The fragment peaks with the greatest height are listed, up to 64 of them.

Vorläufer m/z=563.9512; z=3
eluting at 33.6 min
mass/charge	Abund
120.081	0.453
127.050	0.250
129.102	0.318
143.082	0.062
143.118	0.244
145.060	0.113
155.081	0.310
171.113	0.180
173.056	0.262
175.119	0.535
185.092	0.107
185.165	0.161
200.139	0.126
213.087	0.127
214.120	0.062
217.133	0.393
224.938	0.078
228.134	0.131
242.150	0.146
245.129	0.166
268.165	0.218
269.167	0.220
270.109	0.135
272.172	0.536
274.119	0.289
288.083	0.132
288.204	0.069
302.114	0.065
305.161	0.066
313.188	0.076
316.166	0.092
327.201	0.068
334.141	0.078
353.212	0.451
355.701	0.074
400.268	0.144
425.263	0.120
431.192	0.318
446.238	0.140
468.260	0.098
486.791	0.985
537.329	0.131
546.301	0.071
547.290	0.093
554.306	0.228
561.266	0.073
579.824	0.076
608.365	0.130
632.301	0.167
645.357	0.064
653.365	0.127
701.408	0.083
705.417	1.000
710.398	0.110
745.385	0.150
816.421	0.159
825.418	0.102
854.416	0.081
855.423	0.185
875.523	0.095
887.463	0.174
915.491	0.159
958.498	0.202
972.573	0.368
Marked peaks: F immonium 120.081, internal-GL-CO 143.118, a2 145.060, internal-PG 155.081, internal-GL 171.113, b2 173.056, y1 175.119, internal-DP-CO 185.092, internal-DP 213.087, internal-PF-CO 217.133, internal-PF 245.129, internal-PGL 268.165, y4^2+ 269.167, internal-DPG 270.109, y2 272.172, b3 288.083, internal-PFA 316.166, internal-FAD 334.141, y6^2+ 353.212, y3 400.268, internal-DPFA 431.192, y13^3+ 468.260, y9^2+ 486.791, y4 537.329, y11^2+ 579.824, y5 608.365, y6 705.417, y8 875.523, y9 972.573
Suggested sequence: GDDPFADPGLPAHKPR
Est. probability: 99%
Modified residues: none | Bonds covered: 11 of 15 | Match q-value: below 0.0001 | From protein: Cytochrome bc1 complex Rieske iron-sulfur subunit (OGH68_09435, A0ABY6I6T7) | Position in protein: 33-48

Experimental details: Biological source: Streptomyces peucetius subsp. caesius. Digestion was done with trypsin. Instrument: Q Exactive HF; fragmentation: HCD.